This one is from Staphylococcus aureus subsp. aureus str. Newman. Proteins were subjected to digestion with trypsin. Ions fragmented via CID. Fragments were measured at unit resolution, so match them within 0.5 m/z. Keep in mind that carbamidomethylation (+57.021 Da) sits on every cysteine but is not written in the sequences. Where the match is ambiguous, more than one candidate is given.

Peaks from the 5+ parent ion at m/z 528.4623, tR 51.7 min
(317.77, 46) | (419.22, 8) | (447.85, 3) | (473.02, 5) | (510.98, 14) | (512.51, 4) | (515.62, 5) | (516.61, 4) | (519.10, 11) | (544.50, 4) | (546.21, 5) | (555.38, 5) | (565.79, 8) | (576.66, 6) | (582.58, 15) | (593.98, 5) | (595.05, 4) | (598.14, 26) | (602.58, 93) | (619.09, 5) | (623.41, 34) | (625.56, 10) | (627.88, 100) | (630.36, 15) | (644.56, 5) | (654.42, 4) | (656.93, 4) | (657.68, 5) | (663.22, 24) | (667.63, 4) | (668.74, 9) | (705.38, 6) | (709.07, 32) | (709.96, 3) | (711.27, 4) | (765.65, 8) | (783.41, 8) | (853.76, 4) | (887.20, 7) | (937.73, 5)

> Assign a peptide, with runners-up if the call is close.
#1 MTFKQEENTIEVVRPSDSKEDR | 99%

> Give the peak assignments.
[(419.22, "y3"), (317.77, "y5^2"), (644.56, "y11^2"), (709.07, "y12^2"), (765.65, "y13^2"), (510.98, "y13^3"), (582.58, "y15^3"), (937.73, "y16^2"), (625.56, "y16^3"), (668.74, "y17^3"), (447.85, "b7^2"), (555.38, "b9^2")]